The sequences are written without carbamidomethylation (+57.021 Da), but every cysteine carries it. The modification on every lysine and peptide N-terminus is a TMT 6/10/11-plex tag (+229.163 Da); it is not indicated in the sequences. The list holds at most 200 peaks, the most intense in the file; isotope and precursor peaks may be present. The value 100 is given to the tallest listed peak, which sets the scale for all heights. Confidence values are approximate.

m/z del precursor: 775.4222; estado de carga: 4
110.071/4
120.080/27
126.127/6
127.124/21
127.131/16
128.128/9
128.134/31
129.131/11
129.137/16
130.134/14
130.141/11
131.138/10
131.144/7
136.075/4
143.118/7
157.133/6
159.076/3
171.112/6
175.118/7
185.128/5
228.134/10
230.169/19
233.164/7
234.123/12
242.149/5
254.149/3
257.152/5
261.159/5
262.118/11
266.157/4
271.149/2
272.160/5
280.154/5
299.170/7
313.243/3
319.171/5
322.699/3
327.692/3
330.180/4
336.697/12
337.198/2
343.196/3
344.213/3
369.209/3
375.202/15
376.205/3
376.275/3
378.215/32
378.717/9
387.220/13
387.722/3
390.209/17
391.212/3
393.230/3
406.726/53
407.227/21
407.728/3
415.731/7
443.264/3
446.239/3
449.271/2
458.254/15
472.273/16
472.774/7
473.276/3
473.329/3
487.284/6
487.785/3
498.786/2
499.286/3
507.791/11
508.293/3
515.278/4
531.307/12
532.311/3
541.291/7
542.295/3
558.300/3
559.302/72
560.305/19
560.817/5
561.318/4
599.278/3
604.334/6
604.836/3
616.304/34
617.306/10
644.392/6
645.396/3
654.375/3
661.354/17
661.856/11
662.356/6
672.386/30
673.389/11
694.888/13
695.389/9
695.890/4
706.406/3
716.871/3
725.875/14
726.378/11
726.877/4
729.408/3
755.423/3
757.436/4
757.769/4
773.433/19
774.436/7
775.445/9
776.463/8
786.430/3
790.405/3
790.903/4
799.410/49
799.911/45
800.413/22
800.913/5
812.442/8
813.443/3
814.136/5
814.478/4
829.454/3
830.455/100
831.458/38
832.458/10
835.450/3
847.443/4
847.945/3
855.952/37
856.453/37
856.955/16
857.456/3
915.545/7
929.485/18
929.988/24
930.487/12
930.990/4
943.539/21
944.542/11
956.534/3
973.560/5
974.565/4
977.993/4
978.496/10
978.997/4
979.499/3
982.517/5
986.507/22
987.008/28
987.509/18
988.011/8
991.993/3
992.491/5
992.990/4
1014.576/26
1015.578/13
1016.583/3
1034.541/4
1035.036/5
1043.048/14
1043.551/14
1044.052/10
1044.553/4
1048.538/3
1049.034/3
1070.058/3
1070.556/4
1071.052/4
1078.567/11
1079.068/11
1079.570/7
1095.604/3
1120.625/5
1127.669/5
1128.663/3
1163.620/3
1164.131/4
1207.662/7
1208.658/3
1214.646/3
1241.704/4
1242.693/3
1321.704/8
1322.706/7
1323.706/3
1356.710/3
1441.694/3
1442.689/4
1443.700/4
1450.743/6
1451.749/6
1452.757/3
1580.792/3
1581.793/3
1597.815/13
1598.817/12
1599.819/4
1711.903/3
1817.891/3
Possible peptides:
* GGNTLTGLALNFIFENSFKPEAGSR (99%)
Chemical formula: C134[13C]8H222N34[15N]2O41; Calculated mass: 3097.6602 Da; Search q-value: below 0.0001; From protein: Collagen alpha-1(XIV) chain (Col14a1, Q80X19); Protein positions: 233-257; Protein's organism: Mus musculus; Residues the ladder does not order: G1-G2, P20-E21, G23-S24
Matched peaks: 175.12 -> y1 +R | 319.17 -> y3 +GS | 390.21 -> y4 +A | 616.30 -> y6 +PE | 973.56 -> y7 +K | 487.28 -> y7²⁺ | 1120.63 -> y8 +F | 560.82 -> y8²⁺ | 1207.66 -> y9 +S | 604.33 -> y9²⁺ | 1321.70 -> y10 +N | 661.35 -> y10²⁺ | 1450.74 -> y11 +E | 725.88 -> y11²⁺ | 1597.82 -> y12 +F | 799.41 -> y12²⁺ | 855.95 -> y13²⁺ +I | 929.49 -> y14²⁺ +F | 986.51 -> y15²⁺ +N | 1043.05 -> y16²⁺ +L | 1078.57 -> y17²⁺ +A | 1163.62 -> y19²⁺ +GL | 344.21 -> b2 +GG | 458.25 -> b3 +N | 559.30 -> b4 +T | 672.39 -> b5 +L | 773.43 -> b6 +T | 830.46 -> b7 +G | 943.54 -> b8 +L | 1014.58 -> b9 +A | 1127.67 -> b10 +L | 1241.70 -> b11 +N | 599.28 -> y6-NH3 | 956.53 -> y7-NH3 | 716.87 -> y11-H2O²⁺ | 1580.79 -> y12-NH3 | 790.41 -> y12-H2O²⁺ | 790.90 -> y12-NH3²⁺ | 847.44 -> y13-NH3²⁺ | 977.99 -> y15-NH3²⁺ | 1034.54 -> y16-NH3²⁺ | 1070.06 -> y17-NH3²⁺ | 541.29 -> b4-H2O | 654.38 -> b5-H2O | 755.42 -> b6-H2O | 812.44 -> b7-H2O | 531.31 -> a4 | 644.39 -> a5 | 915.55 -> a8 | 143.12 -> GL-CO internal | 157.13 -> LA-CO internal | 159.08 -> TG internal | 171.11 -> GL internal | 185.13 -> LA internal | 228.13 -> LN internal | 233.16 -> FI-CO internal | 234.12 -> NF-CO internal | 242.15 -> GLA internal | 254.15 -> LTG-H2O internal | 261.16 -> FI internal | 262.12 -> NF internal | 272.16 -> LTG internal | 299.17 -> ALN internal | 343.20 -> TGLA internal | 375.20 -> LNF internal | 446.24 -> ALNF internal | 706.41 -> NSFK internal | 120.08 -> imm F | 230.17 -> whole tag | 126.13 -> reporter | 127.12 -> reporter | 127.13 -> reporter | 128.13 -> reporter | 128.13 -> reporter | 129.13 -> reporter | 129.14 -> reporter | 130.13 -> reporter | 130.14 -> reporter | 131.14 -> reporter | 131.14 -> reporter | 376.21 -> LNF internal 13C | 391.21 -> y4 13C | 487.79 -> y7²⁺ 13C | 532.31 -> a4 13C | 542.30 -> b4-H2O 13C | 560.31 -> b4 13C | 561.32 -> y8²⁺ 13C | 604.84 -> y9²⁺ 13C | 617.31 -> y6 13C | 645.40 -> a5 13C | 661.86 -> y10²⁺ 13C | 662.36 -> y10²⁺ 13C2 | 673.39 -> b5 13C | 726.38 -> y11²⁺ 13C | 726.88 -> y11²⁺ 13C2 | 774.44 -> b6 13C | 799.91 -> y12²⁺ 13C | 800.41 -> y12²⁺ 13C2 | 800.91 -> y12²⁺ 13C3 | 813.44 -> b7-H2O 13C | 831.46 -> b7 13C | 832.46 -> b7 13C2 | 847.95 -> y13-NH3²⁺ 13C | 856.45 -> y13²⁺ 13C | 856.96 -> y13²⁺ 13C2 | 857.46 -> y13²⁺ 13C3 | 929.99 -> y14²⁺ 13C | 930.49 -> y14²⁺ 13C2 | 930.99 -> y14²⁺ 13C3 | 944.54 -> b8 13C | 974.57 -> y7 13C | 987.01 -> y15²⁺ 13C | 987.51 -> y15²⁺ 13C2 | 988.01 -> y15²⁺ 13C3 | 1015.58 -> b9 13C | 1016.58 -> b9 13C2 | 1035.04 -> y16-NH3²⁺ 13C | 1043.55 -> y16²⁺ 13C | 1044.05 -> y16²⁺ 13C2 | 1044.55 -> y16²⁺ 13C3 | 1070.56 -> y17-NH3²⁺ 13C | 1071.05 -> y17-NH3²⁺ 13C2 | 1079.07 -> y17²⁺ 13C | 1079.57 -> y17²⁺ 13C2 | 1128.66 -> b10 13C | 1164.13 -> y19²⁺ 13C | 1208.66 -> y9 13C | 1322.71 -> y10 13C | 1323.71 -> y10 13C2 | 1451.75 -> y11 13C | 1452.76 -> y11 13C2 | 1581.79 -> y12-NH3 13C | 1598.82 -> y12 13C | 1599.82 -> y12 13C2

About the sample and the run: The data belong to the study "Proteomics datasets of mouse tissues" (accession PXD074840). The sample material stems from Mus musculus. The sample: strain: C57BL/6N; sex: male and female mixed in TMT set. Enzyme used for proteolysis: trypsin. Spectra were acquired by HCD fragmentation; the instrument was Orbitrap Exploris 240.